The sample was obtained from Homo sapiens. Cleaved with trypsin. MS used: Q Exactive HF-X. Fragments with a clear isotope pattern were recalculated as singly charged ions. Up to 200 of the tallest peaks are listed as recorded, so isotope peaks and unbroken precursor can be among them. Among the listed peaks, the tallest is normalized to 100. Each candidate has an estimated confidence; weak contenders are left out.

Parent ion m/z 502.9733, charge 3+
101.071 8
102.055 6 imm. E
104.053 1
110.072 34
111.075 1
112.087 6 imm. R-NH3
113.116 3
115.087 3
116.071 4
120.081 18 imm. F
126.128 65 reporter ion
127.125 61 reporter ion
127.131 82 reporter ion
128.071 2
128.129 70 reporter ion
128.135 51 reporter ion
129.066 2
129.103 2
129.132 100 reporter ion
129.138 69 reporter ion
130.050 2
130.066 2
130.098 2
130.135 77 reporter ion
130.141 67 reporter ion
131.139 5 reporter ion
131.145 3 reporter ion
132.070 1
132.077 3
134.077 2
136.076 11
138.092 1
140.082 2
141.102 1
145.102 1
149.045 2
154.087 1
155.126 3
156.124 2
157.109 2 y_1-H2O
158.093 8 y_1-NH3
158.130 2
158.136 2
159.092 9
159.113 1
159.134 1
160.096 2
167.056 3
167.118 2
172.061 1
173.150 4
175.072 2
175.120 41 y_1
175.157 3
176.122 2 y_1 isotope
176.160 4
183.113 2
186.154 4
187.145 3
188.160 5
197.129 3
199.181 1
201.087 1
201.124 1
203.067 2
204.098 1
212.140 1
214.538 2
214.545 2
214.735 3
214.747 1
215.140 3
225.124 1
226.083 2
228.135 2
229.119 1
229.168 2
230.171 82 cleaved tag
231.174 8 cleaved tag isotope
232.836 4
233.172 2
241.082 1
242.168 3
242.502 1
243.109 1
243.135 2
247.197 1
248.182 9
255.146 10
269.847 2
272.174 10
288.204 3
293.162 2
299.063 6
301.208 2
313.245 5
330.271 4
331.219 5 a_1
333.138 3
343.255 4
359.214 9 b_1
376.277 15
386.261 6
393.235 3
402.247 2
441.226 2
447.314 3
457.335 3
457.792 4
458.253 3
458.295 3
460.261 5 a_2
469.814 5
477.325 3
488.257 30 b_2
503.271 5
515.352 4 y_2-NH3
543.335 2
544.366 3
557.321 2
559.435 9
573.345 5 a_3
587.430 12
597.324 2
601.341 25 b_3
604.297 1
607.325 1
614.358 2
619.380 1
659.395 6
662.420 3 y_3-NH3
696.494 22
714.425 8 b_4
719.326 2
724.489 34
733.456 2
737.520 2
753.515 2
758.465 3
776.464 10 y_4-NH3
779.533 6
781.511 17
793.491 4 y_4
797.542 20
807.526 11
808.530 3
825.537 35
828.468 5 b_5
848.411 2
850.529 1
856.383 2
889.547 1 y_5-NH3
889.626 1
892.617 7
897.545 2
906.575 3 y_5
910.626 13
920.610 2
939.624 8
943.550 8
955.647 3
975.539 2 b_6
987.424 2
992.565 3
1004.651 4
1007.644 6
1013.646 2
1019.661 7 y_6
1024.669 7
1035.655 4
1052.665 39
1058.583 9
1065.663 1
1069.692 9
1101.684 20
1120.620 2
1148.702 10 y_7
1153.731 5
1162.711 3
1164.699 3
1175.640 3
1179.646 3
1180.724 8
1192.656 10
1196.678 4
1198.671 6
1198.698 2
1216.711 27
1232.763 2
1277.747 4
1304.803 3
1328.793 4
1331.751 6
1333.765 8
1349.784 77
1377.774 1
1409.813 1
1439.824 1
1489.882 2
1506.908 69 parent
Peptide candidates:
* [TMT6plex]-EELINFK[TMT6plex]R (99%)
PTMs: a TMT 6/10/11-plex tag on the N-terminus and a TMT 6/10/11-plex tag on K7 | Bond coverage: 7 of 7 | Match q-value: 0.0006 | Protein: Sorting nexin-5 (SNX5, Q9Y5X3) | Organism: Homo sapiens